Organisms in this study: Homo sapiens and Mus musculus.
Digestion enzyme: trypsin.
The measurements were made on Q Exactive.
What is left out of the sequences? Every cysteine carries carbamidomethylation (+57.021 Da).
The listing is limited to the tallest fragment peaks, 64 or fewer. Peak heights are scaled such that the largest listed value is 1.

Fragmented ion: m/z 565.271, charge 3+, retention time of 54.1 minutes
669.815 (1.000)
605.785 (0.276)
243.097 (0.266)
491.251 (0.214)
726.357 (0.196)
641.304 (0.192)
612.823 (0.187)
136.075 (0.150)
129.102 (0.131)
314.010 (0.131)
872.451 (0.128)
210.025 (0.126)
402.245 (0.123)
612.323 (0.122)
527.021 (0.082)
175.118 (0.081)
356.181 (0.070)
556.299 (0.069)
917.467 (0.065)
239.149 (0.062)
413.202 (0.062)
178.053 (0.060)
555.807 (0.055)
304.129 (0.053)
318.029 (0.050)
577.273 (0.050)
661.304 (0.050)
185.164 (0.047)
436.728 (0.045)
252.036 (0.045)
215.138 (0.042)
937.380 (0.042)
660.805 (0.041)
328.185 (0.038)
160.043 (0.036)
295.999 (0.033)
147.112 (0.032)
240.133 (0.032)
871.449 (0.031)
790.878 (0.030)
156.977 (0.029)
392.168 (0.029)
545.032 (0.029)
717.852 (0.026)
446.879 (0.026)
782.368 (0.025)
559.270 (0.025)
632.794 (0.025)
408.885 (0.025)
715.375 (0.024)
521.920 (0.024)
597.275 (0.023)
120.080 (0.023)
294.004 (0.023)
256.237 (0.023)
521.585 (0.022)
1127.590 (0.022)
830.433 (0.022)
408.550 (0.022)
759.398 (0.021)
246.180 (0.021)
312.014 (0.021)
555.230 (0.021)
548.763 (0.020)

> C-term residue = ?
The residue is arginine (R).

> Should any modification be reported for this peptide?
Yes. To report: acetylation on the N-terminus.

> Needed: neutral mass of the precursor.
Neutral mass = 3 × (m/z − 1.00728) = 1692.791 Da.

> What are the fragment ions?
- y1, 175.118
- b2, 243.097
- a3, 328.185
- b3, 356.181
- y4, 402.245
- b4, 413.202
- y15^3, 446.879
- y10^2, 491.251
- y11^2, 548.763
- parent-H2O^3, 559.270
- y12^2, 577.273
- y13-NH3^2, 597.275
- y13^2, 605.785
- y14-NH3^2, 632.794
- y14^2, 641.304
- y15-H2O^2, 660.805
- y15-NH3^2, 661.304
- y15^2, 669.815
- y16^2, 726.357
- y17-NH3^2, 782.368
- y17^2, 790.878

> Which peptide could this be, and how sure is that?
[+42.0106]-AELGAGGDGHRGGDGAVR
Match probability: 99%